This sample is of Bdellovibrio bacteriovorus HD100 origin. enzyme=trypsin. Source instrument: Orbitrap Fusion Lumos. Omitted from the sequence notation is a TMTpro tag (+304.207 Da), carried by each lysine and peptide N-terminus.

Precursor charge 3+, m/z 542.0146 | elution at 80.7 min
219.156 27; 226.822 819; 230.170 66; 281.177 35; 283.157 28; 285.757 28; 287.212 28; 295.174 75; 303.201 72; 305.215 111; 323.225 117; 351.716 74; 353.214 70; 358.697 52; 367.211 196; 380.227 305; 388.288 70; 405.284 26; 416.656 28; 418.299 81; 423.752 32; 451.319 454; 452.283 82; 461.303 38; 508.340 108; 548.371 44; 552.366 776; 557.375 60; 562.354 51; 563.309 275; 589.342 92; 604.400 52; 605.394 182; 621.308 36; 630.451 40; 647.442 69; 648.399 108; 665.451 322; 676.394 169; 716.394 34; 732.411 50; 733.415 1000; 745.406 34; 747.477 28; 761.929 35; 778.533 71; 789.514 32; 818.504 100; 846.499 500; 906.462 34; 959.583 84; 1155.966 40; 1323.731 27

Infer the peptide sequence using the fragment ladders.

Given a precursor m/z of 542.0146 and a charge of 3+, the neutral mass equals 1623.022 Da.

y series, read from the C-terminus, beginning at water plus a proton (19.018):
y1 451.319: +432.301 = K(+304.21)
y2 552.366: +101.047 = T
y3 665.451: +113.085 = L/I
y4 778.533: +113.082 = L/I
MH+ minus the last y ion: 845.50 = residues not identified by this step

Beginning at a proton (1.007), read the b ions from the N-terminus:
b(n) 563.309: +562.302 = perhaps E + E, after taking off the terminal +304.21
b(n) 676.394: +113.085 = L/I
b(n) 733.415: +57.021 = G
b(n) 846.499: +113.084 = L/I
b(n) 959.583: +113.084 = L/I
The gap from the last b ion to the whole peptide (MH+, less water) is 646.44, which corresponds to residues not identified by this step

Sequence with mass gaps: {562.302}LGLLLTK. Read L as L or I.

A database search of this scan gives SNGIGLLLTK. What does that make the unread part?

562.302 = (tmtpro)-SNG (calculated 562.304)
Peptide mass: 1623.022 Da (calculated).

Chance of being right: 99%
Explained peaks: 451.319 -> y1 +K, 552.366 -> y2 +T, 665.451 -> y3 +L, 778.533 -> y4 +L, 563.309 -> b3 +SNG, 676.394 -> b4 +I, 733.415 -> b5 +G, 846.499 -> b6 +L, 959.583 -> b7 +L, 647.442 -> y3-H2O, 716.394 -> b5-NH3, 648.399 -> a4, 818.504 -> a6, 305.215 -> whole tag